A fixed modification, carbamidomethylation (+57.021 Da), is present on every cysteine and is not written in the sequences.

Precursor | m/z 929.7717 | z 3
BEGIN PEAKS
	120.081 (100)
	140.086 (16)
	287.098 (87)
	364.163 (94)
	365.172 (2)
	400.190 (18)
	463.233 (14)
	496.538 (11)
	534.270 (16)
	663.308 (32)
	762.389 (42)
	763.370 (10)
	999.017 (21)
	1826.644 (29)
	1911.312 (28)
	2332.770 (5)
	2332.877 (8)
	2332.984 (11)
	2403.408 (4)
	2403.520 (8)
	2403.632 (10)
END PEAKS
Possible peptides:
#1 DGNIITACSAGAAEEFSFALVEAVCGK - fairly high, 90%
PTMs: only the fixed ones
Elemental formula: C119H187N31O42S2
Monoisotopic mass: 2786.2891 Da
Error: +1.5 ppm
Share of listed intensity explained: 71%
Bonds covered: 7 of 26
Protein match: DJ-1 family protein (TPE_0525, S6A2W4)
Location: 145-171
Fragment assignments: F immonium = 120.081, y3 = 364.163, b3 = 287.098, y7 = 762.389, y6 = 663.308, b4 = 400.190, y5 = 534.270, y4 = 463.233

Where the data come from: Conditions of this sample: organism: Treponema pedis; material: cell pellet. The digesting enzyme was trypsin. MS/MS acquired on Q Exactive.